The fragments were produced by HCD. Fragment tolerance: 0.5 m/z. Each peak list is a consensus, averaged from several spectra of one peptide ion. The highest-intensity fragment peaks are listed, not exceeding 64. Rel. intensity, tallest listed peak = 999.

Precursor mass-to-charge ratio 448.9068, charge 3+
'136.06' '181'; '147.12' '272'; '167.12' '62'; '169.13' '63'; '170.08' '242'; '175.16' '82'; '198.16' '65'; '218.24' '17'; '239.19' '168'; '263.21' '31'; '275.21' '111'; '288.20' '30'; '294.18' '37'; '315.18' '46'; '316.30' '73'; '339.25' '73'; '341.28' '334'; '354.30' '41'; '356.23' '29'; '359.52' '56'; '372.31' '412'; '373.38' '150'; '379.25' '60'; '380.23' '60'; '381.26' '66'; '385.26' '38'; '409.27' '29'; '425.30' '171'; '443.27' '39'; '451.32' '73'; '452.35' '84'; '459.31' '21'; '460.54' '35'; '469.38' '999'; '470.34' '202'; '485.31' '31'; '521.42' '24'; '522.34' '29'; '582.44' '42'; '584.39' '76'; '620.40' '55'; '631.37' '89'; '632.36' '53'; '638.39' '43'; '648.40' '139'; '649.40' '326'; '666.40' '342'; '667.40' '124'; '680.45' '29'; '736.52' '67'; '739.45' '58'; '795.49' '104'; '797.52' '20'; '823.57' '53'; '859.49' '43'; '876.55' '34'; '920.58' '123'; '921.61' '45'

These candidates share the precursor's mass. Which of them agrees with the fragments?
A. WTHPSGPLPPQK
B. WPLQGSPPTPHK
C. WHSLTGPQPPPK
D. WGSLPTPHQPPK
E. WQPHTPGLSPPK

Candidate A, WTHPSGPLPPQK. The counts of b and y ions that match are 14 for A, 3 for B, 2 for C, 6 for D and 5 for E.

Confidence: 99%
Fragment ions: y_1 = 147.12 | y_2 = 275.21 | b_2 = 288.20 | y_3-H2O = 354.30 | y_3 = 372.31 | y_3 isotope = 373.38 | b_3 = 425.30 | y_4-H2O = 451.32 | y_4 = 469.38 | y_4 isotope = 470.34 | b_4 = 522.34 | y_5 = 582.44 | b_6-H2O = 648.40 | b_6 = 666.40 | b_6 isotope = 667.40 | y_7 = 736.52 | y_8 = 823.57 | b_8 = 876.55 | y_9 = 920.58 | y_9 isotope = 921.61